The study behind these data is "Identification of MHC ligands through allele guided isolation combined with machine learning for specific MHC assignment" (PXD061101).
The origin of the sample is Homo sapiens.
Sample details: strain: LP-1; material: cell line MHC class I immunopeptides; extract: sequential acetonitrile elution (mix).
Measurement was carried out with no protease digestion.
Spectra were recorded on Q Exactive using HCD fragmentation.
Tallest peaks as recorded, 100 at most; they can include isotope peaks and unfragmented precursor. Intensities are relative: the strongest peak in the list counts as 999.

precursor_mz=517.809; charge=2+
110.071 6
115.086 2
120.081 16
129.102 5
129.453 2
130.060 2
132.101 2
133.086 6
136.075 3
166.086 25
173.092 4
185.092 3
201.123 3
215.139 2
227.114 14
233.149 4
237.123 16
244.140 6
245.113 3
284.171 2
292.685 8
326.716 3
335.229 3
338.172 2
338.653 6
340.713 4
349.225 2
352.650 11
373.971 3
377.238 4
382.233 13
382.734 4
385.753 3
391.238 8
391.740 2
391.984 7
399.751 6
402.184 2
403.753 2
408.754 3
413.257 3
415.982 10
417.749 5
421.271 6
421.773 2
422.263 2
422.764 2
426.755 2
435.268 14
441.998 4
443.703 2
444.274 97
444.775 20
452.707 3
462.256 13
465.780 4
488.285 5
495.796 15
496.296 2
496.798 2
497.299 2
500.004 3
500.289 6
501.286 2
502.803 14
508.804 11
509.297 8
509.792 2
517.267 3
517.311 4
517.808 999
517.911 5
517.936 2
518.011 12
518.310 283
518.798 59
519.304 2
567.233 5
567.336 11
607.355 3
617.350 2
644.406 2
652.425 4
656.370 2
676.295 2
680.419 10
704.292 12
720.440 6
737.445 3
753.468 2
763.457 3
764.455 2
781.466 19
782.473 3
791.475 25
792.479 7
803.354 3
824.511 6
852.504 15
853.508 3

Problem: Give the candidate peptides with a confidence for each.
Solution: SRALRLTAF
Estimated confidence: 99%
Other candidates: -

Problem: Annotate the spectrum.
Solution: precursor++ at 517.81; y7 at 791.48; y1 at 166.09; b7-NH3 at 781.47; imm(F) at 120.08; y2 at 237.12; b8-NH3 at 852.50; b2-NH3 at 227.11; b8++ at 435.27; precursor-H2O++ at 508.80; b5-NH3 at 567.34; b6-NH3 at 680.42; b7-NH3++ at 391.24; precursor-NH3++ at 509.30; b5++ at 292.69; y7 M+1 at 792.48; b7++ at 399.75; y6 at 720.44; b2 at 244.14; b6-NH3++ at 340.71; y8-NH3++ at 465.78; y5 at 607.36; b7-NH3 M+1 at 782.47; b8-NH3 M+1 at 853.51; y3 at 338.17; b6++ at 349.23; b8-NH3++ at 426.76; b5-NH3++ at 284.17; b7-NH3++ M+1 at 391.74